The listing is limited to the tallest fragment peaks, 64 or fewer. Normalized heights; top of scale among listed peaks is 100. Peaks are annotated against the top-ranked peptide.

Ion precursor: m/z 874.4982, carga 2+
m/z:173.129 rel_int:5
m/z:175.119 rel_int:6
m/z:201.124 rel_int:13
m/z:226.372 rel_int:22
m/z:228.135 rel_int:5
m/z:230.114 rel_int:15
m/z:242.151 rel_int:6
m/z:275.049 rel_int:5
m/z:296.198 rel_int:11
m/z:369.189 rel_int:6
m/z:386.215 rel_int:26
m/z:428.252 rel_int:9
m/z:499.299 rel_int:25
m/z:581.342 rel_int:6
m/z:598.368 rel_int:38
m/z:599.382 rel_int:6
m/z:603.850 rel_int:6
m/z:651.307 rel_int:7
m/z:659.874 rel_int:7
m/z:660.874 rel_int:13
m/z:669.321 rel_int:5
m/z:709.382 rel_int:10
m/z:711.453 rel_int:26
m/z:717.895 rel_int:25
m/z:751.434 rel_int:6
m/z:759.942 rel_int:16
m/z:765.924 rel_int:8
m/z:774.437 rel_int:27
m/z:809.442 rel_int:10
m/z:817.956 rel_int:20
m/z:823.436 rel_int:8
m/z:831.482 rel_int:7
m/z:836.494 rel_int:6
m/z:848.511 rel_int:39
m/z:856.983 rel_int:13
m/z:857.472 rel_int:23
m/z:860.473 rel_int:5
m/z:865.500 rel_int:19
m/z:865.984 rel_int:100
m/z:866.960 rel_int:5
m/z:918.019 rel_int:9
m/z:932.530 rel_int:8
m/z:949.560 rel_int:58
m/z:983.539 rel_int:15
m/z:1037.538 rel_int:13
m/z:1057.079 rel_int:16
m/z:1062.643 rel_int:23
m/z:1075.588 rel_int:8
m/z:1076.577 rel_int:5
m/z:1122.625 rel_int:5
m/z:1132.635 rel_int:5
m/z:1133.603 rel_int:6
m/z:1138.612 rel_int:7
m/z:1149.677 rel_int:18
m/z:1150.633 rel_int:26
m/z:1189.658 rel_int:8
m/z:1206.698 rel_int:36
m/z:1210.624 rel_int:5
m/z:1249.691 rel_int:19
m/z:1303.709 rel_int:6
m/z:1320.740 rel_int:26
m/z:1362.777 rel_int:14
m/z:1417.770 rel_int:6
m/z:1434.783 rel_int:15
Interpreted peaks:
- 230.114: y2
- 386.215: y3
- 499.299: y4
- 598.368: y5
- 711.453: y6
- 848.511: y7
- 949.560: y8
- 1062.643: y9
- 1149.677: y10
- 1206.698: y11
- 603.850: y11 2+
- 1320.740: y12
- 660.874: y12 2+
- 1434.783: y13
- 717.895: y13 2+
- 774.437: y14 2+
- 817.956: y15 2+
- 201.124: b2
- 428.252: b4
- 1037.538: b10
- 1150.633: b11
- 1249.691: b12
- 1362.777: b13
- 759.942: b14 2+
- 369.189: y3-NH3
- 581.342: y5-NH3
- 831.482: y7-NH3
- 932.530: y8-NH3
- 1303.709: y12-NH3
- 709.382: y13-NH3 2+
- 765.924: y14-NH3 2+
- 809.442: y15-NH3 2+
- 296.198: b3-H2O
- 669.321: b7-NH3
- 1133.603: b11-NH3
- 751.434: b14-NH3 2+
- 173.129: a2
- 1122.625: a11
- 865.984: precursor-NH3 2+
- 228.135: LN internal
ID: LSLNNGSITHLVIRPN, probability 0.99
Matched intensity: 77%
Bonds covered: 14 of 15
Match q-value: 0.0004
Source protein: Serine/threonine-protein phosphatase PGAM5, mitochondrial (PGAM5, Q96HS1)
Organism: Homo sapiens
Specificity: one end was not made by the enzyme
Order not shown by the fragments: P15-N16

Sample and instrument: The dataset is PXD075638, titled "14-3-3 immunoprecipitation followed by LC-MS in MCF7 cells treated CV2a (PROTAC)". Material from Homo sapiens was analysed. Pan-14-3-3 antibody immunoprecipitation from 1 mg lysate on protein A/G magnetic beads, on-bead trypsin digestion, C18 desalting; nanoLC C18 50 cm, 68 min gradient, Orbitrap Exploris 480, DDA HCD positive mode. The peptides result from digestion with trypsin. These are HCD spectra acquired on Orbitrap Exploris 480.